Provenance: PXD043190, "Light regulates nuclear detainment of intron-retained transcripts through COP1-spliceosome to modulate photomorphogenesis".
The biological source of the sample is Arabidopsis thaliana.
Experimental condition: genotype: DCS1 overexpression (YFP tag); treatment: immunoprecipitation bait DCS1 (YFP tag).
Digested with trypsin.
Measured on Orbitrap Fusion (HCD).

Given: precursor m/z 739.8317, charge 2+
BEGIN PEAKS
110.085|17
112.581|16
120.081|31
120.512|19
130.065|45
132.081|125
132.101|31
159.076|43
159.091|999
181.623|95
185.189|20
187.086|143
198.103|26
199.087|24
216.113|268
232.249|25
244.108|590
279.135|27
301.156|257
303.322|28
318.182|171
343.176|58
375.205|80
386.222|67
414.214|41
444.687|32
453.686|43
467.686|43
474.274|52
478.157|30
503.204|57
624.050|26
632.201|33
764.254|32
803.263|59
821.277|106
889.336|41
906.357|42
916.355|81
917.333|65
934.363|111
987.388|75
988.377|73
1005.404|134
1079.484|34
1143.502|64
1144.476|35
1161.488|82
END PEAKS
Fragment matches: y1 = 132.10; immonium W = 159.09; int GW-CO = 216.11; int GW = 244.11; y2 = 318.18; int VGW = 343.18; y3 = 375.21; int AVGW = 414.21; y4 = 474.27; b5 = 478.16; b7-NH3 = 632.20; b8 = 764.25; b9-H2O = 803.26; b9 = 821.28; b10-H2O = 916.36; b10-NH3 = 917.33; b10 = 934.36; b11-H2O = 987.39; b11-NH3 = 988.38; b11 = 1005.40; b13 = 1161.49
Putative peptide: AGSM[+15.9949]DNGDGIAVGWL [near certain]
Modified residues: oxidation on M4
Molecular formula: C62H95N17O23S
Calculated monoisotopic mass: 1477.6507 Da
Error: -1.3 ppm
Intensity explained: 69%
Bonds covered: 8 of 14
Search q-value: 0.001
Source protein: Photosystem II CP47 reaction center protein (psbB, P56777)
Location: 327-341
Observed mass: 1477.649 Da
Cleavage: one end was not made by the enzyme